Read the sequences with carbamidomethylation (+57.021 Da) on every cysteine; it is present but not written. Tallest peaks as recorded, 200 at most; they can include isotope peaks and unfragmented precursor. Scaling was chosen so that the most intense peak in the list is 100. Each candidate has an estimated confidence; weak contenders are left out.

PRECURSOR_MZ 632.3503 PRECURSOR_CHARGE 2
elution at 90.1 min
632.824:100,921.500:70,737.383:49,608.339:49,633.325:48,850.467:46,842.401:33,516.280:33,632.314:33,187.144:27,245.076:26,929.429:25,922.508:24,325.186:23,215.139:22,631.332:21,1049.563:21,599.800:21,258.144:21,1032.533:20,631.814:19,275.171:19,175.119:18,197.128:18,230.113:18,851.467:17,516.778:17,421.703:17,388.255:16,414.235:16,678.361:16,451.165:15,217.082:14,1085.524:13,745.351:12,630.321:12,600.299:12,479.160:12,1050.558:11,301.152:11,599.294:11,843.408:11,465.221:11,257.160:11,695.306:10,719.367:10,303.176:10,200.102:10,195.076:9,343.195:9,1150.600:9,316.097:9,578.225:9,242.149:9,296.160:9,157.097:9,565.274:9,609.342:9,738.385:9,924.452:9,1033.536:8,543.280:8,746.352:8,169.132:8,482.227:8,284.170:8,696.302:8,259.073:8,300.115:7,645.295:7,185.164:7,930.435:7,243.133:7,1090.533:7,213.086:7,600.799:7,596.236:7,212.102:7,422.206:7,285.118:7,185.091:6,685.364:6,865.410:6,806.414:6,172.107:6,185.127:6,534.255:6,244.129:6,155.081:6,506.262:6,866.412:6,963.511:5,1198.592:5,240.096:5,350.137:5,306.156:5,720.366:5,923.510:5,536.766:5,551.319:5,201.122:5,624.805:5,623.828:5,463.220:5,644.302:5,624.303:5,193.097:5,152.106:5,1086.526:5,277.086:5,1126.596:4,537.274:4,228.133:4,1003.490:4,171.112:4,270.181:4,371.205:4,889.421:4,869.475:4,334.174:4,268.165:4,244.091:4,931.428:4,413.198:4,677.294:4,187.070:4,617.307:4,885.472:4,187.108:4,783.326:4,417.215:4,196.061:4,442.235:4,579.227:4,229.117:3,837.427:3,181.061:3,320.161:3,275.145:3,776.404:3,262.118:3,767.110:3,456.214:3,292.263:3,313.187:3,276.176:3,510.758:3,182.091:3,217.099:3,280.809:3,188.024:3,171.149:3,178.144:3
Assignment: LTQALEGYIQK
Confidence: very strong
Close rivals: none in contention
Mods: none
Calculated monoisotopic mass: 1262.6871 Da
Precursor mass error: -0.8 ppm
Intensity explained: 42%
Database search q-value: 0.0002
From protein: Uncharacterized protein aq_2088 (aq_2088, O67861)
Residues: 29-39
Species: Aquifex aeolicus
Observed mass: 1262.686 Da
Termini: one end was not made by the enzyme
Order not shown by the fragments: Q10-K11
Fragment ions: int. QA-CO at 172.107; int. AL at 185.127; int. EG at 187.070; a2 at 187.144; b2-H2O at 197.128; int. QA at 200.102; int. TQ-H2O at 212.102; b2 at 215.139; int. TQ at 230.113; int. IQ at 242.149; int. LE at 243.133; y2-H2O at 257.160; y2-NH3 at 258.144; y2 at 275.171; y2 iso1 at 276.176; y5-NH3²⁺ at 296.160; int. TQA at 301.152; int. QAL at 313.187; b3-H2O at 325.186; int. GYI at 334.174; b3 at 343.195; int. EGY at 350.137; y3 at 388.255; b4 at 414.235; int. LEGY at 463.220; y9-H2O²⁺ at 516.280; y9-H2O²⁺ iso1 at 516.778; y4 at 551.319; y5 at 608.339; y5 iso1 at 609.342; y6-H2O at 719.367; y6-H2O iso1 at 720.366; y6 at 737.383; y6 iso1 at 738.385; y7 at 850.467; y7 iso1 at 851.467; y8 at 921.500; y8 iso1 at 922.508; y8 iso2 at 923.510; y9-NH3 at 1032.533; y9-NH3 iso1 at 1033.536; y9 at 1049.563; y9 iso1 at 1050.558; y10 at 1150.600

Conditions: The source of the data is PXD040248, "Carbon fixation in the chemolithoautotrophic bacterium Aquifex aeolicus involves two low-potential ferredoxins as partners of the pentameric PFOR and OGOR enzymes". The sample comes from Aquifex aeolicus. Sample conditions: strain: VF5; material: cells; medium: SME mineral medium with thiosulfate under H2/CO2; time: late exponential phase; extract: total protein extract (5% SDS), S-Trap digestion. Proteins were digested with trypsin. These are HCD spectra acquired on Q Exactive.